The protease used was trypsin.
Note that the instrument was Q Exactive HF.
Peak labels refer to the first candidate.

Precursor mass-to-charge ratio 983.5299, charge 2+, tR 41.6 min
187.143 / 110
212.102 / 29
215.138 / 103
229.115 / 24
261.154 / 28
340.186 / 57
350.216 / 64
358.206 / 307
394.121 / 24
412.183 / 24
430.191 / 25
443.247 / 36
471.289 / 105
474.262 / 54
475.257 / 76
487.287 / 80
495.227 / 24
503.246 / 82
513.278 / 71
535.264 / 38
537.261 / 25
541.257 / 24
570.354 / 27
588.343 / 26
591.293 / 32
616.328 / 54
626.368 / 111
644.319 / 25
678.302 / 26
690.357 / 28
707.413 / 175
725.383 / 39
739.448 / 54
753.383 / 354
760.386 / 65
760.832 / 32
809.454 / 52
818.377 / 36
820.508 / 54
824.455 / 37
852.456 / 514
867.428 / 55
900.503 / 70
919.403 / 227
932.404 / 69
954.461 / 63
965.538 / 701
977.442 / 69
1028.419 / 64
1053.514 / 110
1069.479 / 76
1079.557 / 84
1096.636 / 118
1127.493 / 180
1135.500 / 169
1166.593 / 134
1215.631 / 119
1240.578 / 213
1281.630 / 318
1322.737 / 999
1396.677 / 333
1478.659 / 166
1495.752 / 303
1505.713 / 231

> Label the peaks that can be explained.
ion	m/z
y2+ +NK	261.15
y3+ +P	358.21
y4+ +I	471.29
y5+ +V	570.35
y6+ +H	707.41
y7+ +I	820.51
y9+ +LY	1096.64
y11+ +PE	1322.74
b2+ +TL	215.14
b4+ +LD	443.25
b6+ +SN	644.32
b13+	1495.75
a2+	187.14
a6+	616.33
internal-PEL	340.19
internal-IHV	350.22
internal-LDSN	430.19
internal-PELY	503.25
internal-YIHV	513.28
internal-PELYIH	753.38

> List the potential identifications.
TLLDSNPELYIHVIPNK 0.99